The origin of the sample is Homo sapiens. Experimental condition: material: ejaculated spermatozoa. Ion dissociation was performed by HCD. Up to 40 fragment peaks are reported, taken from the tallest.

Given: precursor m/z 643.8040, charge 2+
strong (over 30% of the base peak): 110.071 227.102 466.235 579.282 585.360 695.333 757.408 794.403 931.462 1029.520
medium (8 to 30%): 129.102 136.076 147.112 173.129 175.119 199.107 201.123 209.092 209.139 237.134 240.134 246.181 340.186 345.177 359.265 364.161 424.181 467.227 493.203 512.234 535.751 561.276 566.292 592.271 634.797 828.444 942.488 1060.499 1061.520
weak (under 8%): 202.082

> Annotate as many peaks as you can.
175.12: y1, 467.23: y3, 566.29: y4, 695.33: y5, 794.40: y6, 931.46: y7, 466.24: y7^2, 1060.50: y8, 579.28: y9^2, 227.10: b2, 493.20: b4, 592.27: b5, 209.09: b2-H2O, 199.11: a2, 634.80: p-H2O^2, 209.14: internal-HV-CO, 237.13: internal-HV, 364.16: internal-PEH, 110.07: immonium H, 136.08: immonium Y

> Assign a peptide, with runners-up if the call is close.
[Acetyl]-SPEHVEVYER (0.99)

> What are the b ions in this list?
b2, b4 and b5.

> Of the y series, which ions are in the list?
y1, y3, y4, y5, y6, y7, y8 and y9.